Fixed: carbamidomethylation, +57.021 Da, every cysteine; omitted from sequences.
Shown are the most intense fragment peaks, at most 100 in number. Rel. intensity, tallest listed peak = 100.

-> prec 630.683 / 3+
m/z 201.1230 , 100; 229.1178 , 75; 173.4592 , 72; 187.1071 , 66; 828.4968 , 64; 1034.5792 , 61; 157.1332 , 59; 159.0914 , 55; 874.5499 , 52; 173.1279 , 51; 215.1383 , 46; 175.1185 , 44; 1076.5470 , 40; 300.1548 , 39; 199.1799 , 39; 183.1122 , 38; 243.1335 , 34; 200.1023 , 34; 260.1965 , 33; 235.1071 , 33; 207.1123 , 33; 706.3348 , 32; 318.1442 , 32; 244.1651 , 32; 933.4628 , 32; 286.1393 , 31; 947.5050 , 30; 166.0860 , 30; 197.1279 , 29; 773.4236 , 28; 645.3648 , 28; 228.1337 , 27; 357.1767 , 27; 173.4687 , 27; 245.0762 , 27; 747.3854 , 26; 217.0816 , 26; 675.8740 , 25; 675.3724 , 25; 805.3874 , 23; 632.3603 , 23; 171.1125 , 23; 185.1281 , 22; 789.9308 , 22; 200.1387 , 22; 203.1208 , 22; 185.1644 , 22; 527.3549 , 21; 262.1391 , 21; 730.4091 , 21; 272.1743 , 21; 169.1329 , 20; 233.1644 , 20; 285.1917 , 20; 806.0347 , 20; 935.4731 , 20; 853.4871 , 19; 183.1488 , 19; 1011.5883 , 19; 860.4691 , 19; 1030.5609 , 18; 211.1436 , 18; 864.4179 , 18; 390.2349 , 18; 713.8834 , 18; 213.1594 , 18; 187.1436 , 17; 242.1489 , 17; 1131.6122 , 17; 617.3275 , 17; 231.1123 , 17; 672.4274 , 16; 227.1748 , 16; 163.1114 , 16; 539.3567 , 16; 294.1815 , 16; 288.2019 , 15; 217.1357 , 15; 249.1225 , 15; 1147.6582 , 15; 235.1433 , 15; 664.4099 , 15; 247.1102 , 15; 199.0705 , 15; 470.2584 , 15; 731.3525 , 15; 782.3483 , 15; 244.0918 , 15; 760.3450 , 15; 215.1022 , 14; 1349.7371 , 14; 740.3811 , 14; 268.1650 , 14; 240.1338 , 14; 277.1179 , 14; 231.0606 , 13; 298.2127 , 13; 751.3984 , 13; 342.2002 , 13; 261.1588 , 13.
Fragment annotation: 260.1965 (y2); 187.1436 (y3^2); 527.3549 (y5); 664.4099 (y6); 874.5499 (y8); 1034.5792 (y9); 1147.6582 (y10); 1349.7371 (y12); 675.3724 (y12^2); 200.1023 (b3); 675.8740 (y12^2 isotope)
Best match: AAGLDIAMICPLHGPILK [0.90]
Formula: C85H144N22O22S2 | Theoretical neutral mass: 1889.0267 Da | Intensity explained: 12% | Cleavages seen: 9 of 17 | Stretches of unproven order: A1-G3, L4-I6, A7-M8, P11-L12, G14-P15, L17-K18

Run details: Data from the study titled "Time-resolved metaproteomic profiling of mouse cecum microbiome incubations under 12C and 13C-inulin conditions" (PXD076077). Enzymatic digestion was performed using trypsin. The fragmentation method was HCD, and the measurements were made on Orbitrap Fusion.